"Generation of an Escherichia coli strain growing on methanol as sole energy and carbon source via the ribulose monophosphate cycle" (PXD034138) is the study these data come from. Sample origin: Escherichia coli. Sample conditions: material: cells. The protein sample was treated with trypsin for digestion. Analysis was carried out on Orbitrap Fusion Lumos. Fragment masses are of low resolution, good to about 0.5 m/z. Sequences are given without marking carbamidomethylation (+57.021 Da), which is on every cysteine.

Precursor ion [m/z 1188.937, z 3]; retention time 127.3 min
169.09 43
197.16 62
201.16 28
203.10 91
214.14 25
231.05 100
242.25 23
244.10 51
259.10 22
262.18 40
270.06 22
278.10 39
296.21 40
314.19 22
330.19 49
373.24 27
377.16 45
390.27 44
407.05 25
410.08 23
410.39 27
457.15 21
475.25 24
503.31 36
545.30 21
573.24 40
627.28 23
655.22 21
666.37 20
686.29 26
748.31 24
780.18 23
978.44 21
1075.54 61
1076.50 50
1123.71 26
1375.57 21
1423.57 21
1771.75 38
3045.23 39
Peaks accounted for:
y(2) +DK	262.18
y(3) +K	390.27
y(4) +L	503.31
y(5) +Y	666.37
y(8) +VVN	978.44
y(9) +P	1075.54
b(2) +VM	231.05
b(3) +V	330.19
b(14)++	748.31
b(16) +YN	1771.75
y(2)-H2O	244.10
y(3)-NH3	373.24
b(20)-H2O++	1123.71
a(2)	203.10
a(6)	627.28
b(6) or b(12)++	655.22
y(9) isotope	1076.50
Suggested sequence: VMVTSHLGRPTEGEYNEEFSLLPVVNYLKDK
Assignment confidence: strong, 90%
Could also be: none found
Mods: none; Formula: C160H250N40O50S; Backbone bonds with an ion: 10 of 30; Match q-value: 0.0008; Organism: Escherichia coli; Order not fixed by the main ion series: V1-M2, T4-E14, Y15-N16, E17-L22, V24-N26, D30-K31